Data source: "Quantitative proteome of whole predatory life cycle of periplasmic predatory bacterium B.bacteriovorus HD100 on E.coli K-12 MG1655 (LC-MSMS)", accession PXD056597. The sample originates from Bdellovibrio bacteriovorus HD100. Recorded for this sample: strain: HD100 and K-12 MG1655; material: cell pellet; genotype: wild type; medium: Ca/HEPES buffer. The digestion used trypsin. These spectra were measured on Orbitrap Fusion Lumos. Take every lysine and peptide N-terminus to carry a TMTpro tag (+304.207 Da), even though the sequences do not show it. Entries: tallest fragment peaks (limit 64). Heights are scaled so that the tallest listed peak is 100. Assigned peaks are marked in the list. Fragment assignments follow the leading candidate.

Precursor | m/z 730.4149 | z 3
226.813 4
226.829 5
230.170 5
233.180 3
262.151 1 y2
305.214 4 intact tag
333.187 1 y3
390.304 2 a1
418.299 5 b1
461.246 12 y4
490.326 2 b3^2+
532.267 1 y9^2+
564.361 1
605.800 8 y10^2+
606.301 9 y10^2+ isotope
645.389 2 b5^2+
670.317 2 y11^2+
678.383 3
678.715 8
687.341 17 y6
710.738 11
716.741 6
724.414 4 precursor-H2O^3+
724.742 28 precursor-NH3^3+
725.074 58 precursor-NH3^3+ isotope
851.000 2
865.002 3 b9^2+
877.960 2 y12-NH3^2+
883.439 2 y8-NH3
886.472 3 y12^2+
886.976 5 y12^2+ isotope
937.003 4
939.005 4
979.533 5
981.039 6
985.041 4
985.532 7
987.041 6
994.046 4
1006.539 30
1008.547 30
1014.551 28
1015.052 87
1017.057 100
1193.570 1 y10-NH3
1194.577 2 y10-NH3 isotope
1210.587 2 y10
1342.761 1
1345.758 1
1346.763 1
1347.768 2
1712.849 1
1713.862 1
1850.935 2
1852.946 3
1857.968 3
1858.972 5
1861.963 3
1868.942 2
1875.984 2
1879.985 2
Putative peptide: IKEFYGRPEQASR (very strong, 99%)
Modifications: only the fixed ones
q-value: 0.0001
Source protein: Trigger factor (tig, Q6MH01)
Protein positions: 392-404
Species: Bdellovibrio bacteriovorus
Measured neutral mass: 2188.223 Da
Order taken from the database: G6-R7, P8-E9, S12-R13